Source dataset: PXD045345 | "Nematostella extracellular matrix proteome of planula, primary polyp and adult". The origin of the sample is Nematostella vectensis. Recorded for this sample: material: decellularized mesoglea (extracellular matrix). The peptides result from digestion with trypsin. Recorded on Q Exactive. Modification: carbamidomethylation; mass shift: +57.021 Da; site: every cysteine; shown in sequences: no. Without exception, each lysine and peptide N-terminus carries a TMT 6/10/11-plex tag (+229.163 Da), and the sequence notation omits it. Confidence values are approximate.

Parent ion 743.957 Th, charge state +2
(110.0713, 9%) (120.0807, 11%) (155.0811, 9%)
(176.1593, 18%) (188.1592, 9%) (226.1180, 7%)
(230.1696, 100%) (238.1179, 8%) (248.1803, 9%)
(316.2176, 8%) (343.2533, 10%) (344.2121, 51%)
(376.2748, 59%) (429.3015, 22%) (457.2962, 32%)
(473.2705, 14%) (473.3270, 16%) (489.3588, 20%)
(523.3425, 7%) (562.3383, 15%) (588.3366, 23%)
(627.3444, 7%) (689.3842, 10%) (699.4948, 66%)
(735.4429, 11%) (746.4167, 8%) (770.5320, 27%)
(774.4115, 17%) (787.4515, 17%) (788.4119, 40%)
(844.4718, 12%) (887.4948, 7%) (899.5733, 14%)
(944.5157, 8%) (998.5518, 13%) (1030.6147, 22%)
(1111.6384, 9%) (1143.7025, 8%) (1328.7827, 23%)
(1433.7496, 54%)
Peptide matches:
1. NIMEAPLLK	confident, 99%
PTMs: only the fixed ones | Chemical formula: C62[13C]8H121N13[15N]2O17S | Theoretical neutral mass: 1485.8995 Da | Bond coverage: 7 of 8 | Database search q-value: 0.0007 | Neutral mass: 1485.899 Da | Order not shown by the fragments: P6-L7
Peaks accounted for:
(110.0713, 9%)[?] (120.0807, 11%)[?] (155.0811, 9%)[?]
(176.1593, 18%)[?] (188.1592, 9%)[?] (226.1180, 7%)[?]
(230.1696, 100%)[tag ion] (238.1179, 8%)[?] (248.1803, 9%)[?]
(316.2176, 8%)[a1] (343.2533, 10%)[?] (344.2121, 51%)[b1]
(376.2748, 59%)[y1] (429.3015, 22%)[a2] (457.2962, 32%)[b2]
(473.2705, 14%)[?] (473.3270, 16%)[?] (489.3588, 20%)[y2]
(523.3425, 7%)[?] (562.3383, 15%)[?] (588.3366, 23%)[b3]
(627.3444, 7%)[?] (689.3842, 10%)[?] (699.4948, 66%)[y4]
(735.4429, 11%)[parent-NH3²⁺] (746.4167, 8%)[?] (770.5320, 27%)[y5]
(774.4115, 17%)[?] (787.4515, 17%)[?] (788.4119, 40%)[b5]
(844.4718, 12%)[?] (887.4948, 7%)[?] (899.5733, 14%)[y6]
(944.5157, 8%)[?] (998.5518, 13%)[b7] (1030.6147, 22%)[y7]
(1111.6384, 9%)[b8] (1143.7025, 8%)[y8] (1328.7827, 23%)[?]
(1433.7496, 54%)[?]